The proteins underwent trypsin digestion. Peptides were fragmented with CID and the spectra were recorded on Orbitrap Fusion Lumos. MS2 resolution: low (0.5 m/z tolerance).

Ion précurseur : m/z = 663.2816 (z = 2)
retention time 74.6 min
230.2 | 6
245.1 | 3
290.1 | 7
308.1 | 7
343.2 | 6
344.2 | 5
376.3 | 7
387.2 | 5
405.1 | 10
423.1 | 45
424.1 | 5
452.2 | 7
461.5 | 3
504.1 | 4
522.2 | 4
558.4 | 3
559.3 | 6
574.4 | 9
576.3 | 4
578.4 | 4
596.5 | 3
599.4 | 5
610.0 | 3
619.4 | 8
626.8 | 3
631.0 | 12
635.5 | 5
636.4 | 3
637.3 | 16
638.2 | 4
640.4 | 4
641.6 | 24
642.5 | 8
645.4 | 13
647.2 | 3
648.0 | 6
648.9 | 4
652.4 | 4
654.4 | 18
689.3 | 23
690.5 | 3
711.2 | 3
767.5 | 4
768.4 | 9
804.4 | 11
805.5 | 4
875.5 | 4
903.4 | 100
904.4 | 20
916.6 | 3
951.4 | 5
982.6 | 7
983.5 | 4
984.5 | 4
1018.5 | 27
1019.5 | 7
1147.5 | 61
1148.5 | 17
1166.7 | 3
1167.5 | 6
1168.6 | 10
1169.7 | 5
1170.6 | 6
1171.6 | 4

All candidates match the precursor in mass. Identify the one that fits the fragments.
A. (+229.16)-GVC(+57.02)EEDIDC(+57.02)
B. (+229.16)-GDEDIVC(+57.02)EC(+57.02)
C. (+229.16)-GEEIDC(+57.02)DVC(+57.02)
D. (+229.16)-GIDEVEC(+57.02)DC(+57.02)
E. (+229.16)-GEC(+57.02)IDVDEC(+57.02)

The answer is (+229.16)-GEC(+57.02)IDVDEC(+57.02), option E. b and y ions with a match: 3 for A, 3 for B, 1 for C, 1 for D and 10 for E.

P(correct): 0.99
Fragment matches: b6 at 903.4; b8 at 1147.5; y3 at 423.1; b7 at 1018.5; b4 at 689.3; b6 isotope at 904.4; parent-18^2 at 654.4; b8 isotope at 1148.5; y5 at 637.3; b5 at 804.4; y3-18 at 405.1; b7 isotope at 1019.5; y2 at 308.1; y2-18 at 290.1; y3 isotope at 424.1; y5 isotope at 638.2; y4 at 522.2; y4-18 at 504.1; b5 isotope at 805.5; b3 at 576.3; b4 isotope at 690.5